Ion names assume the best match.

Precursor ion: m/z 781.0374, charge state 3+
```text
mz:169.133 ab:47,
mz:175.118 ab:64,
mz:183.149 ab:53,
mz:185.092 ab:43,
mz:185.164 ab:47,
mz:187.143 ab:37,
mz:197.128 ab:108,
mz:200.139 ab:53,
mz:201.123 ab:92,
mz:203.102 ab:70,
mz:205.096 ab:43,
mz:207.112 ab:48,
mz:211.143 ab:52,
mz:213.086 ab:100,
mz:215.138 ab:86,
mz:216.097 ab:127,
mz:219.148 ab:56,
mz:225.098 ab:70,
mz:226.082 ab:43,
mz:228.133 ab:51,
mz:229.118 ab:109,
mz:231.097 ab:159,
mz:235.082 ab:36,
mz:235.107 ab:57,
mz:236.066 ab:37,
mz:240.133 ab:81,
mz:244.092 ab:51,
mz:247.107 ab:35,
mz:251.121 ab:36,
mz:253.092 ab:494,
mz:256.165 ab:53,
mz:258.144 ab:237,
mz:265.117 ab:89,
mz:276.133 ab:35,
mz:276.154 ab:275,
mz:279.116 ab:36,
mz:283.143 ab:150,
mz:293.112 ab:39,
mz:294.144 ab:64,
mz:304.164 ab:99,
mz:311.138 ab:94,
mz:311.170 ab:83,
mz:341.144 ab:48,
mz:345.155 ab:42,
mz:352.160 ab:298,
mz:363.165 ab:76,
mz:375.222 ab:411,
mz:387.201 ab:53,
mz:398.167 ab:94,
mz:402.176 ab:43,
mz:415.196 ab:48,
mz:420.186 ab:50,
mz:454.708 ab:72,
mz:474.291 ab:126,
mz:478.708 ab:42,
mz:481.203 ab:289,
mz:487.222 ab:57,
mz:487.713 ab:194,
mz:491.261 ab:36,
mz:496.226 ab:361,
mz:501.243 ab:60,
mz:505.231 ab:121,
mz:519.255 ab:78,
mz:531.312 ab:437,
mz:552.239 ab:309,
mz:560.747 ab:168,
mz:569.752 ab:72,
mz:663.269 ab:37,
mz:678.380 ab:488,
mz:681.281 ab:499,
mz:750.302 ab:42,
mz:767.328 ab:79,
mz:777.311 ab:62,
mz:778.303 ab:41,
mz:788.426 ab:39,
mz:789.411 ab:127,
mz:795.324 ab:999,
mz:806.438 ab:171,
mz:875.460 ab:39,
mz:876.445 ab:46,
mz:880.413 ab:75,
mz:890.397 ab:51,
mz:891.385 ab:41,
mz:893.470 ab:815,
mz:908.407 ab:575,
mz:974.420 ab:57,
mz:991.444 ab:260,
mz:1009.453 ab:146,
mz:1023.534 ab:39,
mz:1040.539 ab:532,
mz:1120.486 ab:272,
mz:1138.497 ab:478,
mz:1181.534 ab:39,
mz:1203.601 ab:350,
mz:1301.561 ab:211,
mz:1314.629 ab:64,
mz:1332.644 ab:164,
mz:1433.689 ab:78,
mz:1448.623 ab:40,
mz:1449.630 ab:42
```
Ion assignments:
- 187.143: int. LT-CO
- 197.128: int. LT-H2O
- 200.139: int. NL-CO
- 201.123: int. VE-CO
- 203.102: int. TE-CO
- 205.096: int. FG
- 207.112: int. FS-CO
- 213.086: int. TE-H2O
- 215.138: int. LT
- 216.097: int. SQ
- 225.098: a2
- 226.082: int. EN-H2O
- 228.133: int. NL
- 229.118: int. VE
- 231.097: int. TE
- 235.082: b2-H2O
- 235.107: int. FS
- 244.092: int. EN
- 253.092: b2
- 256.165: int. GVV
- 258.144: y2-H2O
- 265.117: int. EY-CO
- 276.133: int. QF
- 276.154: y2
- 283.143: int. YF-CO
- 293.112: int. EY
- 304.164: int. FGV
- 311.138: int. YF
- 341.144: b6^2+
- 345.155: int. FSQ-H2O
- 352.160: b3
- 363.165: int. FSQ
- 375.222: y3
- 398.167: b7^2+
- 420.186: int. SQFG
- 454.708: b8^2+
- 474.291: y4
- 481.203: b4
- 496.226: b9-H2O^2+
- 505.231: b9^2+
- 531.312: y5
- 552.239: b5
- 560.747: b10-H2O^2+
- 569.752: b10^2+
- 663.269: b6-H2O
- 678.380: y6
- 681.281: b6
- 767.328: a7
- 777.311: b7-H2O
- 778.303: b7-NH3
- 788.426: y7-H2O
- 789.411: y7-NH3
- 795.324: b7
- 806.438: y7
- 875.460: y8-H2O
- 876.445: y8-NH3
- 880.413: a8
- 890.397: b8-H2O
- 891.385: b8-NH3
- 893.470: y8
- 908.407: b8
- 991.444: b9-H2O
- 1009.453: b9
- 1040.539: y9
- 1120.486: b10-H2O
- 1138.497: b10
- 1203.601: y10
- 1301.561: b11
- 1314.629: y11-H2O
- 1332.644: y11
- 1433.689: y12
- 1448.623: b12
- 1449.630: b12 13C
Assignment: DHVEAENLTEYFSQFGVVEK (99%)
PTMs: none
Molecular formula: C105H153N25O36
Precursor error: -0.3 ppm
Share of listed intensity explained: 89%
Observed mass: 2340.090 Da

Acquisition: Species: Sparus aurata. Recorded for this sample: material: skin mucus; treatment: hypoxia. Proteins were cut into peptides with trypsin. The mass spectrometer was Q Exactive.